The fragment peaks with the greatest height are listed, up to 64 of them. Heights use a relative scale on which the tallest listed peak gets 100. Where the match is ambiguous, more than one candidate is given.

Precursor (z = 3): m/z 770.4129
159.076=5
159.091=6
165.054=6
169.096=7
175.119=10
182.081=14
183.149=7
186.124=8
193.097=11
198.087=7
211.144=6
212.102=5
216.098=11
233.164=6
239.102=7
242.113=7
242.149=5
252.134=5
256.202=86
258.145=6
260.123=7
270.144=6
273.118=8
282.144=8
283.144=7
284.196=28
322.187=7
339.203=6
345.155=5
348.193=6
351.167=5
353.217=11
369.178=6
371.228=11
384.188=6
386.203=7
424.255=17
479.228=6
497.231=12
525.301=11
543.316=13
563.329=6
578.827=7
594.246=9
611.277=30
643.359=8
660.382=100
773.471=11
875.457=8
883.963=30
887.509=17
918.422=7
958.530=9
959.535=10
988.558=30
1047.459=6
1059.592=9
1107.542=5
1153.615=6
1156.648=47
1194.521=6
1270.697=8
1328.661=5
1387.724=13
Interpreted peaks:
175.119  y1 +R
322.187  y2 +F
563.329  y4 +LQ
660.382  y5 +P
773.471  y6 +I
887.509  y7 +N
988.558  y8 +T
1059.592  y9 +A
1156.648  y10 +P
578.827  y10(2+)
1270.697  y11 +N
883.963  y16(2+)
284.196  b2 +(cam)-LL
371.228  b3 +S
543.316  b5 +AT
643.359  y5-17
875.457  y16-17(2+)
353.217  b3-18
424.255  b4-18
525.301  b5-18
256.202  a2
159.076  int. SA
169.096  int. PA
183.149  int. IP-28
198.087  int. SQ-18
211.144  int. IP
212.102  int. NP
216.098  int. SQ
242.113  int. SAT-18
242.149  int. LQ
252.134  int. ATP-18
260.123  int. SAT
270.144  int. ATP
282.144  int. PPS
339.203  int. PLQ
369.178  int. PPSS
384.188  int. NPAT
497.231  int. PPSSQ
611.277  int. PPSSQN
Peptide candidates:
* (cam)-LLSATPPSSQNPATNIPLQFR (likely, 70%)
* another sequence or form (unlikely, 30%)
Measured neutral mass: 2308.217 Da

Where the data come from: Recorded for this sample: genotype: wild type; material: lung. Peptides were generated by digestion with trypsin. Spectra were acquired by HCD fragmentation.